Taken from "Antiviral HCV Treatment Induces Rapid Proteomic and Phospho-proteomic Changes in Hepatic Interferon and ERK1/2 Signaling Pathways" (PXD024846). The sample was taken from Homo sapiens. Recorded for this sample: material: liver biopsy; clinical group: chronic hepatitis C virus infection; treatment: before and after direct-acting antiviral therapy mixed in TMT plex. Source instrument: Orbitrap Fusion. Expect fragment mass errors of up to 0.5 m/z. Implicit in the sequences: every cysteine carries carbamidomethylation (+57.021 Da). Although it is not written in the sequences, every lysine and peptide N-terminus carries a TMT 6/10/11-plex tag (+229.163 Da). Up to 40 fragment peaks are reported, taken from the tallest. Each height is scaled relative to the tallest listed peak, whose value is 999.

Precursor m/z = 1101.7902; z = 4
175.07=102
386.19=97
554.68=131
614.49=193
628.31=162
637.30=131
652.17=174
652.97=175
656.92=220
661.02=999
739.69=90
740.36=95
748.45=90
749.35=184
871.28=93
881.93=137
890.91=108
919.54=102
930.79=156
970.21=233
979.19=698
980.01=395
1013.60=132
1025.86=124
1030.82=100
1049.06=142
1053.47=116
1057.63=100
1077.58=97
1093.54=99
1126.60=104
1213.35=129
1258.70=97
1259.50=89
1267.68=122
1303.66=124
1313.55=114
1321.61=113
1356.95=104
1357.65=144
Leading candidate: RGPLSQNGSFGPS(+79.97)PVSGGECS(+79.97)PPLTVEPPVRPLSATLNR
How sure: 45%
Runners-up: RGPLSQNGS(+79.97)FGPSPVSGGECS(+79.97)PPLTVEPPVRPLSATLNR (confidence 20%); RGPLSQNGSFGPSPVS(+79.97)GGECS(+79.97)PPLTVEPPVRPLSATLNR (confidence 5%); RGPLS(+79.97)QNGSFGPSPVSGGECS(+79.97)PPLTVEPPVRPLSATLNR (confidence 5%)
Explained peaks (best match):
m/z 175.07: y1
m/z 386.19: b1
m/z 637.30: b10^2+
m/z 661.02: y12^2+ or y6
m/z 740.36: b5
m/z 749.35: b13-98^2+
m/z 871.28: y8
m/z 881.93: y16^2+
m/z 890.91: b16-98^2+
m/z 979.19: y18^2+
m/z 1013.60: y19-98^2+
m/z 1025.86: y28^3+
m/z 1077.58: precursor-98^4+
m/z 1093.54: y20-98^2+ or y30^3+
m/z 1126.60: y10 or b9
m/z 1258.70: y24-98^2+
m/z 1303.66: y12-17
m/z 1321.61: b23^2+ or y37^3+
m/z 1357.65: y25^2+